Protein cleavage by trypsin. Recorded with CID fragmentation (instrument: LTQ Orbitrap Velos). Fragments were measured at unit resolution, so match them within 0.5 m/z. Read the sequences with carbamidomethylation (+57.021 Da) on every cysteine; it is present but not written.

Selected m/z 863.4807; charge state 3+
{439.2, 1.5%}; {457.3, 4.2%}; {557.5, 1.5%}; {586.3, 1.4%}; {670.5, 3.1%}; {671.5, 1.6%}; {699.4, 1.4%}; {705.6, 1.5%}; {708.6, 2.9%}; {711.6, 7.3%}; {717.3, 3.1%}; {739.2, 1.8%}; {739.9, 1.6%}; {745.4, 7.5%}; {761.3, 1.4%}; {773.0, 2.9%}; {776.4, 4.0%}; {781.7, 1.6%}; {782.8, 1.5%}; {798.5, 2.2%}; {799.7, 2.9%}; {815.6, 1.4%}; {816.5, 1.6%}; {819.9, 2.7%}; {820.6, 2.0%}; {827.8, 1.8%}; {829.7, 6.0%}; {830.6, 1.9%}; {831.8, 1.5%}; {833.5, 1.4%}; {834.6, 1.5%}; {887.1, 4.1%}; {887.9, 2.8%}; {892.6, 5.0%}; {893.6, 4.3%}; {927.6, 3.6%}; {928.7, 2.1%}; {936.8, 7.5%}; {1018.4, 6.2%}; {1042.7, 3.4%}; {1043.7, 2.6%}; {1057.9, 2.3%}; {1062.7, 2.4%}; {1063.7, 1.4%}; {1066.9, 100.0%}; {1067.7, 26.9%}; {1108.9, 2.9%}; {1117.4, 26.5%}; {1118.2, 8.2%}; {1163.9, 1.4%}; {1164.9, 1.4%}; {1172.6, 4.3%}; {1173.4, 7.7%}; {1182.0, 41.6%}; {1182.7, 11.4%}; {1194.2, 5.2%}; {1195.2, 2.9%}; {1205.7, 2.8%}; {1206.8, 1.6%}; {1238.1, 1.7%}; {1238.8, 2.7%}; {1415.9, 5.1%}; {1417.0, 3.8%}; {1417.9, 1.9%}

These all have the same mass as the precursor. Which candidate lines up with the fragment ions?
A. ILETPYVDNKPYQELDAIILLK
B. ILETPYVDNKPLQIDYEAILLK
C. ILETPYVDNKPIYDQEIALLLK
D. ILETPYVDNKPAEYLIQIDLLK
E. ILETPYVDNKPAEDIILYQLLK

Result: C, ILETPYVDNKPIYDQEIALLLK. Matched b and y ions per candidate: 18 for A, 18 for B, 23 for C, 17 for D and 17 for E.

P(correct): 99%
Annotation:
  670.5 y(6)
  799.7 y(7) +E
  927.6 y(8) +Q
  1042.7 y(9) +D
  1205.7 y(10) +Y
  1415.9 y(12) +PI
  708.6 y(12) 2+
  829.7 y(14) 2+ +NK
  936.8 y(16) 2+ +VD
  1018.4 y(17) 2+ +Y
  1066.9 y(18) 2+ +P
  1117.4 y(19) 2+ +T
  1182.0 y(20) 2+ +E
  457.3 b(4)
  717.3 b(6) +PY
  798.5 b(7)-H2O
  671.5 y(6) 13C
  928.7 y(8) 13C
  1043.7 y(9) 13C
  1206.8 y(10) 13C
  1417.0 y(12) 13C